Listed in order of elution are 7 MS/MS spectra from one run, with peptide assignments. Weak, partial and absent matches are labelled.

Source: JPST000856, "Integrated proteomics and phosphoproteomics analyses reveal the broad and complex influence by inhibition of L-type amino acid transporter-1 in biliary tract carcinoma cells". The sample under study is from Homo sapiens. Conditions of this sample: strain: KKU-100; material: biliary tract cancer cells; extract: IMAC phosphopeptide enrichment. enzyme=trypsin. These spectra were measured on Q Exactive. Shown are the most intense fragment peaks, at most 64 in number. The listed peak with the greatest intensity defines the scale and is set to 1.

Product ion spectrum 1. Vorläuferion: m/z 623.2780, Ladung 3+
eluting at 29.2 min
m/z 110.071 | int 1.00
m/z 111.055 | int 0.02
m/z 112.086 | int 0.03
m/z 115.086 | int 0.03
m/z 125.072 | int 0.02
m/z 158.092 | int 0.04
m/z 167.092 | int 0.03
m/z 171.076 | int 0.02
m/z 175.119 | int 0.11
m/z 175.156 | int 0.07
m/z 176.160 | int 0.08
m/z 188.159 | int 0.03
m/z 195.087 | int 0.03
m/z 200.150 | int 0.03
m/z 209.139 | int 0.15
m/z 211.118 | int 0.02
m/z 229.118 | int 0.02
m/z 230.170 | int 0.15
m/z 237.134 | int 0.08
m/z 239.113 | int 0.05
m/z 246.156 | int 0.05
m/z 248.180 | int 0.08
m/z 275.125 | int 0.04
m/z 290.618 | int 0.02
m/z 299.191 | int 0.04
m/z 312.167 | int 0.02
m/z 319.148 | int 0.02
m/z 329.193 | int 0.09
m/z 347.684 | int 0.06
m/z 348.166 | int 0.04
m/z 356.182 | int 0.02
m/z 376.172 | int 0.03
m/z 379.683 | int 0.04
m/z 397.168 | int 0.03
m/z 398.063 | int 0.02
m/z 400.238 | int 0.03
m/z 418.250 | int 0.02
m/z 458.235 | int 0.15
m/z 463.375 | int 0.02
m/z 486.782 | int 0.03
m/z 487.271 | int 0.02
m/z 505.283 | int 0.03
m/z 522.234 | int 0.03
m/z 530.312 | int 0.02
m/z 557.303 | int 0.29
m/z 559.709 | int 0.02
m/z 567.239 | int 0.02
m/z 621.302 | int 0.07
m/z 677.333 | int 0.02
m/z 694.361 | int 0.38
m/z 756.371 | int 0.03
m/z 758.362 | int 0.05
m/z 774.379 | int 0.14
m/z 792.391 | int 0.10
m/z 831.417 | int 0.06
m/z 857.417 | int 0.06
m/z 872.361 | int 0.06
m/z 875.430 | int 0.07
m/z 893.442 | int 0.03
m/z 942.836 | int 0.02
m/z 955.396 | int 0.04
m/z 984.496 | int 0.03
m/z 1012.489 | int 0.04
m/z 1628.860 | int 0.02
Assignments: y1 +R 175.119 | y2 +A 246.156 | y4 +EM[+15.9949] 522.234 | y5 +V 621.302 | y6 +H 758.362 | y6^2 379.683 | b1 +[+229.1629]-S[+79.9663] 397.168 | b6 872.361 | y1-NH3 158.092 | y3-CH4SO 329.193 | y4-CH4SO 458.235 | y5-CH4SO 557.303 | y6-CH4SO 694.361 | y6-CH4SO^2 347.684 | y7-CH4SO 831.417 | b2-H3PO4 400.238 | b3-H3PO4 487.271 | b3-H2O 567.239 | b6-H3PO4 774.379 | b7-H3PO4 875.430 | b7-H2O 955.396 | b8-H3PO4 1012.489 | int(HV-CO) 209.139 | int(TH-CO) 211.118 | int(VE) 229.118 | int(HV) 237.134 | int(TH) 239.113 | int(HH) 275.125 | int(THH) 376.172 | Imm-H 110.071 | Imm-R-NH3 112.086 | whole tag 230.170
Top hit: [+229.1629]-S[+79.9663]TSATDTHHVEM[+15.9949]AR
How sure: low
Other contenders: [+229.1629]-STSAT[+79.9663]DTHHVEM[+15.9949]AR (very low); [+229.1629]-STS[+79.9663]ATDTHHVEM[+15.9949]AR (very low)
Protein's organism: Homo sapiens
Measured neutral mass: 1866.812 Da

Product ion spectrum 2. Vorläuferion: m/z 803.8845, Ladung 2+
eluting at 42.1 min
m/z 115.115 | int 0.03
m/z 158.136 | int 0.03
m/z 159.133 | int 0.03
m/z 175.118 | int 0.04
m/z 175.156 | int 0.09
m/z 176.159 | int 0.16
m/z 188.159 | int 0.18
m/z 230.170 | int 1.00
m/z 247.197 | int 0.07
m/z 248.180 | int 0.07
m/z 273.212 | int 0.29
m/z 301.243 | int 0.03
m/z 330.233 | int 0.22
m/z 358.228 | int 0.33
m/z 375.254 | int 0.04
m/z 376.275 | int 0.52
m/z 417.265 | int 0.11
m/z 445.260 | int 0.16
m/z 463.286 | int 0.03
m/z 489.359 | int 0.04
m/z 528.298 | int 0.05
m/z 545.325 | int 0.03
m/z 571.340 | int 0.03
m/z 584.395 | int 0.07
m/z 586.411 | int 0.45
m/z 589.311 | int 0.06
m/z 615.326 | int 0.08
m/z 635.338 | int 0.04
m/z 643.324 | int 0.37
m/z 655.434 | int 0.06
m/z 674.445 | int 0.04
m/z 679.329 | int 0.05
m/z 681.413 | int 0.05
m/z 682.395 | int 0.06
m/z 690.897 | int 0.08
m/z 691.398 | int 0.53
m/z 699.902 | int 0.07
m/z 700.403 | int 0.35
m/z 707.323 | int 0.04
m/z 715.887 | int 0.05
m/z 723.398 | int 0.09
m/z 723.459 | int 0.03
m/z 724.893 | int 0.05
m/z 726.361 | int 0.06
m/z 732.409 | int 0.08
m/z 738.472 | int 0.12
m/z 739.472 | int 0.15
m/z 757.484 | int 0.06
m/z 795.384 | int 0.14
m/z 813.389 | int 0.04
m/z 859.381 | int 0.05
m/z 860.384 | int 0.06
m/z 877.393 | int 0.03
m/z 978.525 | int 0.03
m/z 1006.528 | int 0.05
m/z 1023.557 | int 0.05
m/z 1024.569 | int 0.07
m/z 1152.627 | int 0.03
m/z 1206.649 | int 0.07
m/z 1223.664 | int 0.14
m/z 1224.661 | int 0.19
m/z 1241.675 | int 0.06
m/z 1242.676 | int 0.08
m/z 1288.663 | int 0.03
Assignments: y1 +K[+229.1629] 376.275 | y2 +I 489.359 | y3 +P 586.411 | b1 +[+229.1629]-Q 358.228 | b2 +S 445.260 | b4 +M[+15.9949]D 707.323 | y4-H3PO4 655.434 | b3-CH4SO 528.298 | b4-CH4SO 643.324 | a1 330.233 | a2 417.265 | a4 679.329 | whole tag 230.170
Top hit: [+229.1629]-QSM[+15.9949]DM[+15.9949]S[+79.9663]PIK[+229.1629]
How sure: high
Share of listed intensity explained: 44%
Protein's organism: Homo sapiens
Measured neutral mass: 1605.754 Da

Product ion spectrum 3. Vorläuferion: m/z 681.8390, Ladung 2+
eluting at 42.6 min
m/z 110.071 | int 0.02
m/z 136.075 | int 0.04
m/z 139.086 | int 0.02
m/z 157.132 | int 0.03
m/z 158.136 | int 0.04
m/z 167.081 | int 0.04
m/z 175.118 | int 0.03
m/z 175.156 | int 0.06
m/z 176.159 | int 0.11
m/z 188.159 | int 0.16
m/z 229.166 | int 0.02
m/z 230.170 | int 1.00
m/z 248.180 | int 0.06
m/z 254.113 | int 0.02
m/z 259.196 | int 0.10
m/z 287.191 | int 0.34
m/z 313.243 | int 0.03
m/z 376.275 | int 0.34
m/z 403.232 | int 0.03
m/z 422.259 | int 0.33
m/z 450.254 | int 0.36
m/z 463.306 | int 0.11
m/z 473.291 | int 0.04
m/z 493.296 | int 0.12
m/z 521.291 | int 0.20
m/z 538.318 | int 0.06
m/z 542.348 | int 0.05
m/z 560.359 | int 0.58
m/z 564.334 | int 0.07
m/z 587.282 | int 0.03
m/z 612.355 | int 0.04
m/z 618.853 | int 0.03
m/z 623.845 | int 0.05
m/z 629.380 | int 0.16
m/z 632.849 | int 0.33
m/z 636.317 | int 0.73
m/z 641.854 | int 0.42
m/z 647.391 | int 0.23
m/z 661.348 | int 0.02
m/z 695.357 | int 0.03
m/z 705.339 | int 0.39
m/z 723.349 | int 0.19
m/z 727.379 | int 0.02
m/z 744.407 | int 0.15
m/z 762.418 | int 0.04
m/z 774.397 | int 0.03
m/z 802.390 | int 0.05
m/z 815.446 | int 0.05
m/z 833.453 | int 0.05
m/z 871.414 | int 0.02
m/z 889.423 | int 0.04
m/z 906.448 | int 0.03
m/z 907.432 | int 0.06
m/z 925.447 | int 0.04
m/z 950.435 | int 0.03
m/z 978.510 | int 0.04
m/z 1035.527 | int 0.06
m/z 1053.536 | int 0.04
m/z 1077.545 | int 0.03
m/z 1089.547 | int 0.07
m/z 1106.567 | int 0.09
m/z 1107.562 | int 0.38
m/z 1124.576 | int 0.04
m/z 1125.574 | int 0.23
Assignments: y1 +K[+229.1629] 376.275 | y2 +S 463.306 | y3 +P 560.359 | b1 +[+229.1629]-G 287.191 | b2 +Y 450.254 | b3 +A 521.291 | b4 +D 636.317 | y3-H2O 542.348 | y4-H3PO4 629.380 | y5-H3PO4 744.407 | y6-H3PO4 815.446 | y7-H3PO4 978.510 | b5-H3PO4 705.339 | b6-H3PO4 802.390 | b7-H3PO4 889.423 | a1 259.196 | a2 422.259 | a3 493.296 | prec-H3PO4^2 632.849 | Imm-Y 136.075 | whole tag 230.170
Top hit: [+229.1629]-GYADS[+79.9663]PSK[+229.1629]
How sure: high
Share of listed intensity explained: 64%
Protein's organism: Homo sapiens
Measured neutral mass: 1361.663 Da

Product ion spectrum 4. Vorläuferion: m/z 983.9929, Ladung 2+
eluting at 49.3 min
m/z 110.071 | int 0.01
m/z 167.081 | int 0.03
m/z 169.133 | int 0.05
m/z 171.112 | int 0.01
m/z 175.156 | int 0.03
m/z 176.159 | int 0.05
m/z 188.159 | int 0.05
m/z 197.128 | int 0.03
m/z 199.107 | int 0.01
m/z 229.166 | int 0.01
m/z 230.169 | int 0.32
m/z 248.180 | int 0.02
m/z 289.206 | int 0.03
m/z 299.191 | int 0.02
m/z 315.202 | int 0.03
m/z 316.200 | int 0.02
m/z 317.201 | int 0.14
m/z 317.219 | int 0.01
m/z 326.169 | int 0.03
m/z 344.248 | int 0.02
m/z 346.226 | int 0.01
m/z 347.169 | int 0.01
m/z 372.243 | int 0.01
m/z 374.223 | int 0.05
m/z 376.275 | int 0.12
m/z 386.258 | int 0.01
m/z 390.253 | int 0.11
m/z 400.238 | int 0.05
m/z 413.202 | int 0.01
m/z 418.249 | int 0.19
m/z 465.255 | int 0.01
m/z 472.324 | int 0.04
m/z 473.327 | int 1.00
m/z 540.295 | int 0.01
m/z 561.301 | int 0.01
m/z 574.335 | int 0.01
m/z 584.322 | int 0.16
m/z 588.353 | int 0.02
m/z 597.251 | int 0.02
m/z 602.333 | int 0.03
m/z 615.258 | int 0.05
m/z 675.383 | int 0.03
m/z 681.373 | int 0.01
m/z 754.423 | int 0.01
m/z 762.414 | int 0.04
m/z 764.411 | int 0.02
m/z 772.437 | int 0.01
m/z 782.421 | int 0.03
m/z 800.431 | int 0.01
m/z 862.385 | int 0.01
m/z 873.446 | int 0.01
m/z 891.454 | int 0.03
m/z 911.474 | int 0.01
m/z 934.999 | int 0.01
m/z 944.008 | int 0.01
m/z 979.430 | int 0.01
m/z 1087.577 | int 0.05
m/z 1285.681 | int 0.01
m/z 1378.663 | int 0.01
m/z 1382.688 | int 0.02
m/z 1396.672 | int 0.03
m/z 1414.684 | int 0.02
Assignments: y1 +K[+229.1629] 376.275 | y2 +P 473.327 | y3 +D 588.353 | y4 +S 675.383 | y5 +S 762.414 | y6 +E 891.454 | y8 +PV 1087.577 | y10 +PT 1285.681 | b1 +[+229.1629]-S 317.201 | b2 +T 418.249 | y6-H2O 873.446 | b2-H2O 400.238 | b4-H3PO4 584.322 | b5-H3PO4 681.373 | b6-H3PO4 782.421 | b6-H2O 862.385 | b12-H3PO4 1396.672 | a1 289.206 | a2 390.253 | prec-H3PO4^2 934.999 | int(PV-CO) 169.133 | int(TP-CO) 171.112 | int(PV) 197.128 | int(TP) 199.107 | int(PVE) 326.169 | int(PVES) 413.202 | int(PVESSD) 615.258 | whole tag 230.169
Top hit: [+229.1629]-STPS[+79.9663]PTPVESSDPK[+229.1629]
How sure: fairly high
Other contenders: [+229.1629]-STPSPT[+79.9663]PVESSDPK[+229.1629] (very low)
Share of listed intensity explained: 80%
Protein's organism: Homo sapiens
Measured neutral mass: 1965.971 Da

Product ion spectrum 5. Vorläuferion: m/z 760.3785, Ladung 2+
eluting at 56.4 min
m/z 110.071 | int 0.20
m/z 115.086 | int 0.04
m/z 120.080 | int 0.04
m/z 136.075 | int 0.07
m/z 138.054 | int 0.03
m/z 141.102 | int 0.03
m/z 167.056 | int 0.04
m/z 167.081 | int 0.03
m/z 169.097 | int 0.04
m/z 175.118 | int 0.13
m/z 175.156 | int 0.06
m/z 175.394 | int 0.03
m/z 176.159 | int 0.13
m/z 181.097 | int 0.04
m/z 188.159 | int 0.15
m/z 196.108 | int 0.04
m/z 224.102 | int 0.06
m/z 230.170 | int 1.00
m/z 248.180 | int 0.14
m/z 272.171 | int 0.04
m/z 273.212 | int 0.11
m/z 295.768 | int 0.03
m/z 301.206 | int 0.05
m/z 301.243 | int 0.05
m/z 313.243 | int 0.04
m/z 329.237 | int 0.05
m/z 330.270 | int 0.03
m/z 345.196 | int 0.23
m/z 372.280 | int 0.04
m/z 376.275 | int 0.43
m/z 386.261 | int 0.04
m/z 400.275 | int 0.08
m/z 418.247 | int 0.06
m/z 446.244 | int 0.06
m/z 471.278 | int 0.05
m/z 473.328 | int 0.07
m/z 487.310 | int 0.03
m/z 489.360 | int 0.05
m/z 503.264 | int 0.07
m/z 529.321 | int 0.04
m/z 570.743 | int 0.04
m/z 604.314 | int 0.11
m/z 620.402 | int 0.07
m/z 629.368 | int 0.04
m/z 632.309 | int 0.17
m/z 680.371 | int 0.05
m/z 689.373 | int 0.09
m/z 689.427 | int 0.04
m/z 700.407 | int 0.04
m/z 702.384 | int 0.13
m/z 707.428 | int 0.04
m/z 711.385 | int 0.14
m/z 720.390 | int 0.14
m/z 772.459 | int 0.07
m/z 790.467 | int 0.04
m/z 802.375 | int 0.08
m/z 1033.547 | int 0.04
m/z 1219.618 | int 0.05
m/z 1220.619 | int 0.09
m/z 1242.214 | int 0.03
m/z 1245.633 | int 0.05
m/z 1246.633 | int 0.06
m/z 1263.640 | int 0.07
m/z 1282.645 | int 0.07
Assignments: y1 +K[+229.1629] 376.275 | y2 +L 489.360 | y3 +M 620.402 | b1 +[+229.1629]-D 345.196 | b2 +T 446.244 | b3 +G 503.264 | b4 +E 632.309 | y4-H3PO4 689.427 | y5-H3PO4 790.467 | b6-H3PO4 802.375 | a2 418.247 | a4 604.314 | prec-H3PO4^2 711.385 | whole tag 230.170
Top hit: [+229.1629]-DTGETS[+79.9663]MLK[+229.1629]
How sure: low
Other contenders: [+229.1629]-DTGET[+79.9663]SMLK[+229.1629] (low)
Measured neutral mass: 1518.742 Da

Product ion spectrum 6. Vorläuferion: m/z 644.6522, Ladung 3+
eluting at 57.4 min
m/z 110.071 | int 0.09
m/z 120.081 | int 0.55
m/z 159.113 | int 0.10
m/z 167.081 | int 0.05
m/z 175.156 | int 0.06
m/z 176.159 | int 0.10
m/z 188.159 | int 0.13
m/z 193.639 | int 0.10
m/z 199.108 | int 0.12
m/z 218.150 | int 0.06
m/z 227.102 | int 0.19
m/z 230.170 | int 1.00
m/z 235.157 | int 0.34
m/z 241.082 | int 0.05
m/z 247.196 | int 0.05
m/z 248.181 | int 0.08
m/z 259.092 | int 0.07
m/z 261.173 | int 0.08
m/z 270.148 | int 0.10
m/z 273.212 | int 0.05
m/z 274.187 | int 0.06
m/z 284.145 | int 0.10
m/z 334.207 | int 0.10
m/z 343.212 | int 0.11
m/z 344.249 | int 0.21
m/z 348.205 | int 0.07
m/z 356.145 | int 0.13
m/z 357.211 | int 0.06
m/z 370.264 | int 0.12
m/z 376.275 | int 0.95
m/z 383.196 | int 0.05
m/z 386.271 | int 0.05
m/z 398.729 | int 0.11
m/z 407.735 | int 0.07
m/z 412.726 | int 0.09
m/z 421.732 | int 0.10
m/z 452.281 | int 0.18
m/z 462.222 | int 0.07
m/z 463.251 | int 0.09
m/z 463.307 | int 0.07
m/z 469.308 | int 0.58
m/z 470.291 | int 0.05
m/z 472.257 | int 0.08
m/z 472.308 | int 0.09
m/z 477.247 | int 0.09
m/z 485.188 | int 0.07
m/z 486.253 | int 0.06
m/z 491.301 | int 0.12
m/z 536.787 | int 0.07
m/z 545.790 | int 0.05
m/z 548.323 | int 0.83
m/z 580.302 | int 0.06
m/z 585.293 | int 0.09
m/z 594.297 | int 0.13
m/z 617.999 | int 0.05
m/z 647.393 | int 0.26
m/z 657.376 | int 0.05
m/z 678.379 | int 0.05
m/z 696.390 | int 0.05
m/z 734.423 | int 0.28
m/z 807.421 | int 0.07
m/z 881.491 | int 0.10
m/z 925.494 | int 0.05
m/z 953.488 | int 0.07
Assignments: y1 +K[+229.1629] 376.275 | y2 +D 491.301 | y3 +G 548.323 | y4 +V 647.393 | y5 +S 734.423 | y6 +F 881.491 | b1 +[+229.1629]-R 386.271 | b1^2 193.639 | b2^2 +T[+79.9663] 284.145 | b2-H3PO4 469.308 | b2-H3PO4^2 235.157 | b4-H3PO4^2 348.205 | b5-H3PO4^2 412.726 | b6-H3PO4 953.488 | b6-H3PO4^2 477.247 | b8-H3PO4^2 594.297 | int(PE-CO) 199.108 | int(PE) 227.102 | int(EE-H2O) 241.082 | int(EE) 259.092 | int(PEE) 356.145 | int(PEEE) 485.188 | Imm-F 120.081 | whole tag 230.170
Top hit: [+229.1629]-RT[+79.9663]PEEEFSVGDK[+229.1629]
How sure: fairly high
Share of listed intensity explained: 66%
Protein's organism: Homo sapiens
Measured neutral mass: 1930.935 Da

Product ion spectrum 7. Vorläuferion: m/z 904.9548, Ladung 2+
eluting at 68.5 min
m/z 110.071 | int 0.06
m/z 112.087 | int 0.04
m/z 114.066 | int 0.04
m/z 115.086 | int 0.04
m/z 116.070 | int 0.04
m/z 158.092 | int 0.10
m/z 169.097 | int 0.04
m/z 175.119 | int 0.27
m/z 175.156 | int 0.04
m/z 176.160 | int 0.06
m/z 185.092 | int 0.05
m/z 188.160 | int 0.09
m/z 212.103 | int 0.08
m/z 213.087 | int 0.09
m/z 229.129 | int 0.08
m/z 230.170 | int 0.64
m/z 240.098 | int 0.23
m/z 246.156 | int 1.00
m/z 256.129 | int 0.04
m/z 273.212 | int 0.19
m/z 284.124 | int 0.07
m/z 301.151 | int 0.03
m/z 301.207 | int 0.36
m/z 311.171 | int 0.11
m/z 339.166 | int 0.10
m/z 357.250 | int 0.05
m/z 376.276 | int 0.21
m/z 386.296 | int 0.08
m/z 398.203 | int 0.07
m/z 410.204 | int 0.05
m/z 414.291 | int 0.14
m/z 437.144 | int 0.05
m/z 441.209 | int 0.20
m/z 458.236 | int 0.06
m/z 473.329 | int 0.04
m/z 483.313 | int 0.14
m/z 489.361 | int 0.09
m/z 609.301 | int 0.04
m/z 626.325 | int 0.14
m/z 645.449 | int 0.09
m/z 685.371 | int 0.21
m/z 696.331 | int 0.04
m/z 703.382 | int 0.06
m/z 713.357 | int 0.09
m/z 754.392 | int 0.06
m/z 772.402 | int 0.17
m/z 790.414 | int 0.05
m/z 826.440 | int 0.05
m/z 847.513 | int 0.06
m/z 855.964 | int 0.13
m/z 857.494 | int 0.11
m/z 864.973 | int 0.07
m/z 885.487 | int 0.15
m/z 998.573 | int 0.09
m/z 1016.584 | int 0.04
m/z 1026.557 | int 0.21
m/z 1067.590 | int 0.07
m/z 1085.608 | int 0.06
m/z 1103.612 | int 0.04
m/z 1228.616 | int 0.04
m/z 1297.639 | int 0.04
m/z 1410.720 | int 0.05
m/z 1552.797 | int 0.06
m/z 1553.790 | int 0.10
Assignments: y1 +R 175.119 | y2 +A 246.156 | y4 +PD 458.236 | y6 +PA 626.325 | y7 +S 713.357 | y8 +L 826.440 | y10 +SI 1026.557 | y12 +SD 1228.616 | b1 +[+229.1629]-A 301.207 | b2 +L 414.291 | y1-NH3 158.092 | y2-NH3 229.129 | y4-NH3 441.209 | y6-NH3 609.301 | y7-NH3 696.331 | y13-H3PO4 1297.639 | y14-H3PO4 1410.720 | b3-H3PO4 483.313 | b5-H3PO4 685.371 | b6-H3PO4 772.402 | b7-H3PO4 885.487 | b8-H3PO4 998.573 | b9-H3PO4 1085.608 | a1 273.212 | a2 386.296 | prec-H3PO4^2 855.964 | int(PA) 169.097 | int(SP) 185.092 | int(PD) 213.087 | int(SPA) 256.129 | int(APD) 284.124 | Imm-R-NH3 112.087 | whole tag 230.170
Top hit: [+229.1629]-ALS[+79.9663]SDSILSPAPDAR
How sure: high
Share of listed intensity explained: 69%
Protein's organism: Homo sapiens
Measured neutral mass: 1807.895 Da